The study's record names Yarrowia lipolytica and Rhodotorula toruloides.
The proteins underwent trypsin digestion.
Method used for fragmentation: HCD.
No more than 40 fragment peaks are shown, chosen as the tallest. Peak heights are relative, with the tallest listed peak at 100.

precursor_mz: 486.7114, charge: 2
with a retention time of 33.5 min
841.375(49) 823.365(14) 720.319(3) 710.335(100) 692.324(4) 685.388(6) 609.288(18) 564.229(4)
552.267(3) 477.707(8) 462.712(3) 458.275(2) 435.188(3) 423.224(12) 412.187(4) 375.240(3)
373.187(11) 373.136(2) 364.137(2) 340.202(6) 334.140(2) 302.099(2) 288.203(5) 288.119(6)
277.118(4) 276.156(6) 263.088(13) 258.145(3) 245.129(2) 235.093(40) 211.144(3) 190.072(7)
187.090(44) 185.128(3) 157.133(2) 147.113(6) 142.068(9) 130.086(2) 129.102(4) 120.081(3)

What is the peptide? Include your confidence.
MMTGEFEK
Certainty: confident
Close rivals: none close

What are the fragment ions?
120.081  immonium F
129.102  y1-H2O
130.086  y1-NH3
147.113  y1
235.093  a2
258.145  y2-H2O
263.088  b2
276.156  y2
277.118  internal EF
288.119  internal TGE
334.140  internal GEF
364.137  b3
412.187  y7-H2O^2
423.224  y3
435.188  internal TGEF
477.707  precursor-H2O^2
552.267  y4
609.288  y5
692.324  y6-H2O
710.335  y6
823.365  y7-H2O
841.375  y7

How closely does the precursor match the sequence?
Computed m/z 486.7119, giving -1.0 ppm error.